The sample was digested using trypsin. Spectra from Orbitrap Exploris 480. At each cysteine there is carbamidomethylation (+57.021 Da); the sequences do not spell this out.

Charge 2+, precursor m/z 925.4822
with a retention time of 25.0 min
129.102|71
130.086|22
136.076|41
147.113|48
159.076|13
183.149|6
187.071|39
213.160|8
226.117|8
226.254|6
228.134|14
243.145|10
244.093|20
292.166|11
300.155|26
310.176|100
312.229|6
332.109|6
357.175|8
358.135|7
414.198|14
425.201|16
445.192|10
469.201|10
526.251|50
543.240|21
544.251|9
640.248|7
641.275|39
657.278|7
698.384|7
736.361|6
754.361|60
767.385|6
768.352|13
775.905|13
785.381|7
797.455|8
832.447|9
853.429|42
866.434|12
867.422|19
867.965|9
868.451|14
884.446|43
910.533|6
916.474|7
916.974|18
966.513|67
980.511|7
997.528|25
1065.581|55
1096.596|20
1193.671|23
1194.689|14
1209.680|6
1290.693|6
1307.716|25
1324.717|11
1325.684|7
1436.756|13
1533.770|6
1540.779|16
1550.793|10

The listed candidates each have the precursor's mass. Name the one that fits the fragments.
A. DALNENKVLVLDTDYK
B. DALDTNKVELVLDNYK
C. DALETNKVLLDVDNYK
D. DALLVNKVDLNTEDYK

Final answer: A, DALNENKVLVLDTDYK. Count of matched b and y ions: 28 for A, 9 for B, 10 for C and 10 for D.

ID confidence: high
Explained peaks: 147.113: y1, 310.176: y2, 425.201: y3, 526.251: y4, 641.275: y5, 754.361: y6, 853.429: y7, 966.513: y8, 1065.581: y9, 1193.671: y10, 1307.716: y11, 1436.756: y12, 1550.793: y13, 775.905: y13²⁺, 832.447: y14²⁺, 867.965: y15²⁺, 187.071: b2, 300.155: b3, 414.198: b4, 543.240: b5, 657.278: b6, 785.381: b7, 884.446: b8, 997.528: b9, 1096.596: b10, 1209.680: b11, 1324.717: b12, 1540.779: b14, 129.102: y1-H2O, 130.086: y1-NH3, 292.166: y2-H2O, 1290.693: y11-NH3, 1533.770: y13-NH3, 767.385: y13-NH3²⁺, 768.352: b7-NH3, 866.434: b8-H2O, 867.422: b8-NH3, 980.511: b9-NH3, 159.076: a2, 916.474: parent-H2O²⁺, 916.974: parent-NH3²⁺, 213.160: VL internal, 228.134: LN internal, 243.145: NK internal, 244.093: NE internal, 312.229: VLV internal, 332.109: DTD internal, 357.175: LNE internal, 358.135: NEN internal, 445.192: LDTD internal, 136.076: imm. Y